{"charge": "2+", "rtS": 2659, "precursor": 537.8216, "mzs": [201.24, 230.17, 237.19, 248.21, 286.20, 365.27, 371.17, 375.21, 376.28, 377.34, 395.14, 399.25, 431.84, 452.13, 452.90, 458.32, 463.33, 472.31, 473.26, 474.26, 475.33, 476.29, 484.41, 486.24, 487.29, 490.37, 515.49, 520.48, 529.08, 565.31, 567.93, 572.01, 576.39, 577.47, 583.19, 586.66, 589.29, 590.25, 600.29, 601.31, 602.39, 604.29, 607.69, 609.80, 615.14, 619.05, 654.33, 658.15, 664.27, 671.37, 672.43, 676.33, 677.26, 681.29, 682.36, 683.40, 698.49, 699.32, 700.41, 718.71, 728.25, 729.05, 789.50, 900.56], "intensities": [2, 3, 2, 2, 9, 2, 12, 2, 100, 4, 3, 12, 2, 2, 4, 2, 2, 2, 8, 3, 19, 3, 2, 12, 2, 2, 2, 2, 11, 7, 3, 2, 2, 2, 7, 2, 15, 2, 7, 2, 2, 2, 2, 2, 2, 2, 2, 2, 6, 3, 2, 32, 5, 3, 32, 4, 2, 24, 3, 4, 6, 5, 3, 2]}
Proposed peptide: GLDISNVK[TMT6plex]
ID confidence: secure, 99%
Mods: a TMT 6/10/11-plex tag on K8 | Elemental formula: C44[13C]4H84N11[15N]O15 | Error: +0.3 ppm | Cleavages seen: 6 of 7 | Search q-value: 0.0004 | Protein match: ATP-dependent RNA helicase DDX3X (DDX3X, O00571) | Protein's organism: Homo sapiens | Order taken from the database: G1-L2
What each peak is:
b3	286.20
a4	371.17
y1	376.28
y1 M+1	377.34
b4	399.25
y6++	452.90
y2	475.33
y2 M+1	476.29
b5	486.24
b5 M+1	487.29
p-H2O++	529.08
b6-NH3	583.19
y3	589.29
y3 M+1	590.25
b6	600.29
b6 M+1	601.31
a7	671.37
y4	676.33
y4 M+1	677.26
b7-H2O	681.29
b7-NH3	682.36
b7-NH3 M+1	683.40
b7	699.32
b7 M+1	700.41
y5	789.50

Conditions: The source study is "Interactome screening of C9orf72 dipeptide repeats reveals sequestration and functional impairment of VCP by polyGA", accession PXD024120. The sample material stems from Homo sapiens. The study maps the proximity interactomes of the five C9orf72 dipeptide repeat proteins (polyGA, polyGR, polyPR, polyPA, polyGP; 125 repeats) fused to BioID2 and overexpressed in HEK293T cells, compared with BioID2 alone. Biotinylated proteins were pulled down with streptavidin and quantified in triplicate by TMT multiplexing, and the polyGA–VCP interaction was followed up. Experimental condition: strain: HEK293T; material: cells; extract: streptavidin pull-down of biotinylated proteins; mixed conditions: BioID2 alone, BioID2-polyGP, -polyGA, -polyPA, -polyGR, -polyPR, pools. Digestion enzyme: trypsin. Run on Orbitrap Fusion Lumos, fragmented with CID. Low-resolution MS/MS; allow 0.5 m/z on fragment masses.